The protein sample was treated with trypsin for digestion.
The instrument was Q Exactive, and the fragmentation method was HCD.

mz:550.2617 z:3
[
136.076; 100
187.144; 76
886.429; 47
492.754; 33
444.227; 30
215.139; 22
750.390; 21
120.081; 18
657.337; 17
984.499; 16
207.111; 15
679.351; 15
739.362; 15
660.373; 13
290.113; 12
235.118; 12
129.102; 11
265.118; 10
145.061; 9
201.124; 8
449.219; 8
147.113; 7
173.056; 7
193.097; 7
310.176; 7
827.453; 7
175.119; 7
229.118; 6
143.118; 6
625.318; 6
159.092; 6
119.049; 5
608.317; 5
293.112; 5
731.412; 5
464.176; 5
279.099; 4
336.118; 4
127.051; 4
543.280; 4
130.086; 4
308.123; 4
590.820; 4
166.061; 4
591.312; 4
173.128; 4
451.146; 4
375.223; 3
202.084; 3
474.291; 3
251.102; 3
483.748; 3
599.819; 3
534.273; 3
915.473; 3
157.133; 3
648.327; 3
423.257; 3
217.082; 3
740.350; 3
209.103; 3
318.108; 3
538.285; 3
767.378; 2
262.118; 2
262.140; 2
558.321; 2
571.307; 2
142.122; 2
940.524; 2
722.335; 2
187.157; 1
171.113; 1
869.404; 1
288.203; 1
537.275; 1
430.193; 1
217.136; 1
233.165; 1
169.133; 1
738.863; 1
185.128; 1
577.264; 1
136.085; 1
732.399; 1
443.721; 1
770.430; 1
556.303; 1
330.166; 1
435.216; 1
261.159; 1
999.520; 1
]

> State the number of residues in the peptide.
Residue count: 15.

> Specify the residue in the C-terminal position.
Residue: arginine (R).

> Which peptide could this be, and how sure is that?
N[+0.9840]GYDLTPHAAANFTR
Match confidence: almost certain, 99%

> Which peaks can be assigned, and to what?
imm F (120.081), imm Y (136.076), a2 (145.061), b2 (173.056), y1 (175.119), int(LT-CO) (187.144), int(DL-CO) (201.124), int(HA) (209.103), int(LT) (215.139), int(DL) (229.118), int(PH) (235.118), int(YD-CO) (251.102), int(NF) (262.118), int(YD) (279.099), a3 (308.123), b3-H2O (318.108), int(DLT) (330.166), b3 (336.118), y8-H2O²⁺ (435.216), y8²⁺ (444.227), b4 (451.146), y9-H2O²⁺ (483.748), y9²⁺ (492.754), y10-H2O²⁺ (534.273), y4 (537.275), y10²⁺ (543.280), y11-H2O²⁺ (590.820), y11-NH3²⁺ (591.312), y11²⁺ (599.819), y5 (608.317), y12-H2O²⁺ (648.327), y12²⁺ (657.337), y6 (679.351), y13²⁺ (738.863), y7 (750.390), y14²⁺ (767.378), y9 (984.499)

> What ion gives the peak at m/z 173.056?
At m/z 173.056 the ion is b2, which denotes the first 2 residues (NG), charge 1+.

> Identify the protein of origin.
Proteasome subunit beta (NEMVEDRAFT_v1g193516, A7STW4), residues 71 to 85.